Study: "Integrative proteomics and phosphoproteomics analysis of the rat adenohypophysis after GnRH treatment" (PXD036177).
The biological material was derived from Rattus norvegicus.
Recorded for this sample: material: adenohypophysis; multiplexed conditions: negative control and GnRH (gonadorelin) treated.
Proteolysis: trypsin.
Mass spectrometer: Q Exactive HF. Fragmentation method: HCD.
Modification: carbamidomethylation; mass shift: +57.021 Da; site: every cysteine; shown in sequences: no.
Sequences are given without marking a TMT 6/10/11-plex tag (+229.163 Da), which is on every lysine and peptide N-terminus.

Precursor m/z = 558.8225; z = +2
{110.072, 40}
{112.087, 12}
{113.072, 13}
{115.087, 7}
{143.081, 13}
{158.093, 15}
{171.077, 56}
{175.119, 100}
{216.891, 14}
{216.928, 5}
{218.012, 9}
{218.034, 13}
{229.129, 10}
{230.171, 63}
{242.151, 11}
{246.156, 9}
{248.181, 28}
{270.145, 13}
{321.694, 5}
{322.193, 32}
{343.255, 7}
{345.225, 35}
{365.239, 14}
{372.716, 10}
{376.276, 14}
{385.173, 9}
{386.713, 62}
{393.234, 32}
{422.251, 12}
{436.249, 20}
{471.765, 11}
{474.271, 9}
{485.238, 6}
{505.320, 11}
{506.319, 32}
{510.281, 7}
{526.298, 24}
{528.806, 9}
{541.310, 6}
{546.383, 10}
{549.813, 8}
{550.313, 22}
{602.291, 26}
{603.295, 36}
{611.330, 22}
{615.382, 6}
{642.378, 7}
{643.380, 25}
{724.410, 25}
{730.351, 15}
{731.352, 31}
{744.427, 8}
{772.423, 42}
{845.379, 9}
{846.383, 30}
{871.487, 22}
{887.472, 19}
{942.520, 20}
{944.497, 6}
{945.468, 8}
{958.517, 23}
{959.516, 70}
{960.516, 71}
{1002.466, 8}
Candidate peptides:
- YLHEVAR	98%
Mods: only the fixed ones
Elemental formula: C48[13C]4H82N13[15N]O13
Monoisotopic mass: 1115.6290 Da
Share of listed intensity explained: 49%
Bond coverage: 6 of 6
Assigned peaks: 175.12: y1+, 246.16: y2+, 345.23: y3+, 474.27: y4+, 611.33: y5+, 724.41: y6+, 393.23: b1+, 506.32: b2+, 643.38: b3+, 772.42: b4+, 386.71: b4++, 871.49: b5+, 436.25: b5++, 942.52: b6+, 471.77: b6++, 158.09: y1-NH3+, 229.13: y2-NH3+, 365.24: a1+, 615.38: a3+, 744.43: a4+, 549.81: parent-H2O++, 550.31: parent-NH3++, 110.07: Imm-H, 112.09: Imm-R-NH3, 230.17: tag ion